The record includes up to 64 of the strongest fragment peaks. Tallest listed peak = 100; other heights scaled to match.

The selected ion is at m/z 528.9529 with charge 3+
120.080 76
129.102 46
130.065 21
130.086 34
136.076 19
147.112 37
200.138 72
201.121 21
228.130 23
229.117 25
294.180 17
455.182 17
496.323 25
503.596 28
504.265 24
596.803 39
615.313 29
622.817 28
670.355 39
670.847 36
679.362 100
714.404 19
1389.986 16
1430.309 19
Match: NILFVINKPDVFK with a calcium ion in place of two protons (+37.947 Da) (unlocalised) (low)
Neutral mass: 1583.837 Da
Assigned peaks:
120.080 76 imm. F
129.102 46 y1-H2O
130.065 21 unknown
130.086 34 y1-NH3
136.076 19 unknown
147.112 37 y1
200.138 72 a2
201.121 21 unknown
228.130 23 b2
229.117 25 unknown
294.180 17 y2
455.182 17 unknown
496.323 25 unknown
503.596 28 unknown
504.265 24 unknown
596.803 39 b10++
615.313 29 unknown
622.817 28 y10++
670.355 39 y11-H2O++
670.847 36 y11-NH3++
679.362 100 y11++
714.404 19 unknown
1389.986 16 unknown
1430.309 19 unknown

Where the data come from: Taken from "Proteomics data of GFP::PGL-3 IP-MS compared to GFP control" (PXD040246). Organism: Caenorhabditis elegans. Experimental condition: material: embryos; treatment: heat stress (26 °C); extract: GFP-Trap immunoprecipitation. Proteins were proteolysed with trypsin. The mass spectrometer used was Orbitrap Exploris 480, with HCD as the fragmentation method.